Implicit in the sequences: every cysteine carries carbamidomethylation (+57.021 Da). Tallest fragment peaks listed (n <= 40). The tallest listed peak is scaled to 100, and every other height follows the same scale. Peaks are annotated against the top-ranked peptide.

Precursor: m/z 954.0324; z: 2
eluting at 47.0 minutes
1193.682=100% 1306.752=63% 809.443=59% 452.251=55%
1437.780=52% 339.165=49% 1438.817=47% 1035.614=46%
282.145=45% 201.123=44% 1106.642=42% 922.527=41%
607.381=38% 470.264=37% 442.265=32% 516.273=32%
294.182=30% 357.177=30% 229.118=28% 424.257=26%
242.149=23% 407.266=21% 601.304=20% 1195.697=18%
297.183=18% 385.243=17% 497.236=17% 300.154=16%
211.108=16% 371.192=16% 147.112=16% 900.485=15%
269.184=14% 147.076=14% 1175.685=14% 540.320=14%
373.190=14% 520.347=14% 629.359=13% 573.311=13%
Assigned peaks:
* 147.112 = y1
* 201.123 = a2
* 211.108 = b2-H2O
* 229.118 = b2
* 242.149 = internal AGL
* 282.145 = b3-H2O
* 294.182 = y2
* 300.154 = b3
* 339.165 = b4-H2O
* 357.177 = b4
* 373.190 = internal AGLM
* 385.243 = internal LSAI
* 407.266 = y3
* 442.265 = a5
* 452.251 = b5-H2O
* 470.264 = b5
* 520.347 = y4
* 573.311 = a6
* 601.304 = b6
* 607.381 = y5
* 809.443 = y7
* 922.527 = y8
* 1035.614 = y9
* 1106.642 = y10
* 1175.685 = y11-H2O
* 1193.682 = y11
* 1306.752 = y12
* 1437.780 = y13
Candidates:
  EVAGLMLSAIISDSLLFK, near certain, 99%
Monoisotopic mass: 1906.0485 Da

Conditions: The proteins underwent trypsin digestion. Data were collected with HCD fragmentation on Q Exactive HF.